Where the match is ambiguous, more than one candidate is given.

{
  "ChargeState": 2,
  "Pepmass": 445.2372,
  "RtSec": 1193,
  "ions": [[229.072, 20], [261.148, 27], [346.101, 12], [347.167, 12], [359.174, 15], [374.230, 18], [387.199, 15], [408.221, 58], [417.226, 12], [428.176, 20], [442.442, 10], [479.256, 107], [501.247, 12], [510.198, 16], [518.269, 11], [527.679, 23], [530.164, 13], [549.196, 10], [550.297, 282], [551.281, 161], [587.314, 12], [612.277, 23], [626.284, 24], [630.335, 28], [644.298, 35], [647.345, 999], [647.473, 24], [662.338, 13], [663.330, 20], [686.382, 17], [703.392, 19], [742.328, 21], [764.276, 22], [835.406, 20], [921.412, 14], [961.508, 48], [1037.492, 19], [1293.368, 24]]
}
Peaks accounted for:
408.221,y4
479.256,y5 +A
550.297,y6 +A
647.345,y7 +P
630.335,y7-NH3
501.247,internal-PAAFGG
Peptide: ELPAAFGGK [98%]
Modified residues: none
Formula: C41H64N10O12
Mass error: -12.0 ppm
Intensity explained: 66%
Source protein: Pyruvate decarboxylase (PDIGIT_LOCUS11556, A0A9W4UQC2)
Location: 505-513
Species: Periconia digitata
Residues whose order the peaks leave open: E1-L2, F6-K9

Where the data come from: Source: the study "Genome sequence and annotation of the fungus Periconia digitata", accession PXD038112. The specimen is from Periconia digitata. The sample: strain: Y3 (CNCM I-4278); material: mycelium. Cleavage enzyme: trypsin. Mass spectrometer: timsTOF Pro.